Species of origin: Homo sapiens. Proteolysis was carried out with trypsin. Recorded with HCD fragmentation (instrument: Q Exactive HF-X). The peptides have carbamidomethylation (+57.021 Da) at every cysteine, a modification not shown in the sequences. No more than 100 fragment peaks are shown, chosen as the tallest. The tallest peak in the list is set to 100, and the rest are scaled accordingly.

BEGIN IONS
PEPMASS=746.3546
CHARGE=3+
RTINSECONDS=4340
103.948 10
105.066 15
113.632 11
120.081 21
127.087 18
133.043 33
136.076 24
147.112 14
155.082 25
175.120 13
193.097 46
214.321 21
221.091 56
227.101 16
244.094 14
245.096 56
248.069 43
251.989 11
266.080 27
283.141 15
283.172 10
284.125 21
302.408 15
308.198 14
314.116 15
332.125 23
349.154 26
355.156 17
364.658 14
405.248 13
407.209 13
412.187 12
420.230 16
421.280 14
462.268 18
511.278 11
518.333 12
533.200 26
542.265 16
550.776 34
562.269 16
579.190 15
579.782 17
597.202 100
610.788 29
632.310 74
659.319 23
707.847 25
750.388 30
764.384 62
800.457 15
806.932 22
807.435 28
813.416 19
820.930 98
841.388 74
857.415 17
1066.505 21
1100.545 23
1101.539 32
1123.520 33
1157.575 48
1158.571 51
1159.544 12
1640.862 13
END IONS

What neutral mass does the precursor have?
It comes to 2236.042 Da, via (m/z − 1.00728) × 3.

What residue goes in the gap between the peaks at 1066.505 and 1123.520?
For a gap of 57.015, the match is glycine (G), with residue mass 57.021.

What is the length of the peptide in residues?
Its length is 21 residues.

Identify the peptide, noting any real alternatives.
DHSHGPPLPQGPPPLLPM[+15.9949]SCS (95%)

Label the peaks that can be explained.
C(cam) immonium (133.04); y2-H2O+ (248.07); y2+ (266.08); int(PQG) (283.14); int(PPL) (308.20); int(PM[+15.9949]S-H2O) (314.12); int(PM[+15.9949]S) (332.13); b7++ (364.66); int(PPLP) (405.25); int(PPLL) (421.28); int(PPPLL) (518.33); y5-CH4SO+ (533.20); b11++ (562.27); y5-H2O+ (579.19); y5+ (597.20); b12++ (610.79); b13++ (659.32); b14++ (707.85); b15++ (764.38); b16++ (820.93); b8+ (841.39); b10+ (1066.51); b11+ (1123.52); b16+ (1640.86)

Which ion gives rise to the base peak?
mz=597.202; ion=y5+; description=the last 5 residues (PMSCS), charge 1+

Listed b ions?
b7, b8, b10, b11, b12, b13, b14, b15 and b16.